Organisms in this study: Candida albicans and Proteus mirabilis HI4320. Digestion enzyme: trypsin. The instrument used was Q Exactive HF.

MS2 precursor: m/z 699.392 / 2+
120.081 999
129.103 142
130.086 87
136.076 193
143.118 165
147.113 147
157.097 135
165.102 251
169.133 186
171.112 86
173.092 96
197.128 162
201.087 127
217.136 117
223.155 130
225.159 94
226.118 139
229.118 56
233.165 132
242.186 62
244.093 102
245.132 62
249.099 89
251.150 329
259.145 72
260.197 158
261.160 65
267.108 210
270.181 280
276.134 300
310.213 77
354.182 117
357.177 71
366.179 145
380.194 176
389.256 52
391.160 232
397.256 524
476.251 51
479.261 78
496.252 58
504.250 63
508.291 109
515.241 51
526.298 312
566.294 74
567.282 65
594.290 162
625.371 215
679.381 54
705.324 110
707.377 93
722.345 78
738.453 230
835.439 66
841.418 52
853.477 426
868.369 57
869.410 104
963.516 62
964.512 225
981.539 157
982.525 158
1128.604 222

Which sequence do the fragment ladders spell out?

The precursor, m/z 699.392 with charge state 2+, has neutral mass 1396.769 Da.

We read the y series from the C-terminus, starting from water plus a proton (19.018):
y1 147.113: +128.095 = K
y2 260.197: +113.084 = L/I
y3 397.256: +137.059 = H
y4 526.298: +129.042 = E
y5 625.371: +99.073 = V
y6 738.453: +113.082 = L/I
y7 853.477: +115.024 = D
y8 981.539: +128.062 = Q
y9 1128.604: +147.065 = F
What remains between the final y ion and the whole peptide (MH+)? 269.17 = a gap, perhaps L/I + R

b ions read from the N-terminal end; the starting point is a proton (1.007):
b 157.097: +156.090 = a gap, perhaps R, or G + V
b 270.181: +113.084 = L/I

Result: {156.090}LFQDLVEHLK, incomplete where a mass is shown. Leu and Ile weigh the same, so both are written L.

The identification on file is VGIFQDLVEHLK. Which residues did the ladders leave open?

156.090 Da is VG, whose residues add up to 156.090.
The peptide's calculated mass is 1396.771 Da.

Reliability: confident, 99%
Explained peaks:
147.113: y1
260.197: y2
397.256: y3
526.298: y4
625.371: y5
738.453: y6
853.477: y7
981.539: y8
1128.604: y9
157.097: b2
270.181: b3
130.086: y1-17
508.291: y4-18
963.516: y8-18
964.512: y8-17
129.103: a2
242.186: a3
143.118: int(GI-28)
171.112: int(GI)
223.155: int(HL-28)
229.118: int(DL)
233.165: int(IF-28)
244.093: int(QD)
249.099: int(EH-18)
251.150: int(HL)
261.160: int(IF)
267.108: int(EH)
276.134: int(FQ)
357.177: int(QDL)
366.179: int(VEH)
380.194: int(EHL)
391.160: int(FQD)
479.261: int(LVEH)
120.081: imm(F)